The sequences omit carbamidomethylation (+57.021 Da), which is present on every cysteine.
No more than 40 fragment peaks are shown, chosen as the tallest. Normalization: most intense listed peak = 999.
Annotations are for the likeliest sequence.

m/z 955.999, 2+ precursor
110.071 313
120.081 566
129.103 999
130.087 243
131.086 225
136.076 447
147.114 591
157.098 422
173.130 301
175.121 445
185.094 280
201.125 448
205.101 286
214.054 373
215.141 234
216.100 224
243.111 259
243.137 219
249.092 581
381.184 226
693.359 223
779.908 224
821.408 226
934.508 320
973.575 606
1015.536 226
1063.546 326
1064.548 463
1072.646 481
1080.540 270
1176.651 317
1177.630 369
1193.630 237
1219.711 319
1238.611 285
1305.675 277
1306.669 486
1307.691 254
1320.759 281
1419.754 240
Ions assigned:
- 147.114: y1+ +K
- 973.575: y9+
- 1072.646: y10+ +V
- 1219.711: y11+ +F
- 1320.759: y12+ +T
- 201.125: b2+ +VT
- 129.103: y1-H2O+
- 130.087: y1-NH3+
- 173.130: a2+
- 120.081: F immonium
Candidate peptides:
1) VTM[+15.9949]ENTFVNSLASQIIK, 0.90
Chemical formula: C83H139N21O28S | Intensity explained: 34% | Bond coverage: 6 of 16 | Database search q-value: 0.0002 | Source protein: HEAT repeat-containing protein 1 (HEATR1, Q9H583) | Precursor neutral mass: 1909.983 Da

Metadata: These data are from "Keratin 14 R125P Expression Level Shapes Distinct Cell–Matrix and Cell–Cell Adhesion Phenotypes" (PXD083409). organism=Homo sapiens. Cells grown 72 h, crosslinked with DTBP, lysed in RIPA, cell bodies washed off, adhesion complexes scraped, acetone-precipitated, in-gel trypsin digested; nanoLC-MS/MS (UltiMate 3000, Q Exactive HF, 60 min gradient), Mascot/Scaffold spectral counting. Sample conditions: material: integrin adhesion complexes from keratinocytes; time: 72 h culture; extract: DTBP-crosslinked integrin adhesion complex isolation, in-gel trypsin digestion. The digest was prepared with trypsin. The instrument used was Q Exactive HF.